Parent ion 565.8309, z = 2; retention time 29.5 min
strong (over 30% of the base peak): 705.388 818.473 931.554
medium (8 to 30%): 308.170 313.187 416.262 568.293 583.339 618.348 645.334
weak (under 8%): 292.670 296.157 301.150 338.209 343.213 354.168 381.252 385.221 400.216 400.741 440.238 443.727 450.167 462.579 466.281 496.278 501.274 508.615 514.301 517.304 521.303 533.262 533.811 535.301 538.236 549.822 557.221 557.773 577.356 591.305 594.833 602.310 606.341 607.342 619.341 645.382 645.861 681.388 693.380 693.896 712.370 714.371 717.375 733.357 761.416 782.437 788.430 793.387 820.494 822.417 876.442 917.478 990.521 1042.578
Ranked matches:
- AQLISTTGALR (confidence 99%)
PTMs: none
Error: +1.5 ppm
Explained intensity: 58%
Bond coverage: 6 of 10
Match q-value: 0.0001
Protein match: TonB-dependent outer membrane receptor (CCNA_02792, A0A0H3CBJ1)
Order not fixed by the main ion series: A1-Q2, G8-R11
Ions assigned: 705.388 y7, 818.473 y8, 931.554 y9, 313.187 b3, 618.348 y6, 416.262 y4, 517.304 y5, 521.303 y10-H2O++, 466.281 y9++, 1042.578 y10-NH3, 296.157 b3-NH3, 496.278 b5-NH3

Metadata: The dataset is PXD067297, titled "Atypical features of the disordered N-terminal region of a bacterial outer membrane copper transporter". The origin of the sample is Caulobacter vibrioides NA1000. Sample details: strain: NA1000; medium: PYE. The protein sample was treated with trypsin for digestion. Spectra from timsTOF Pro.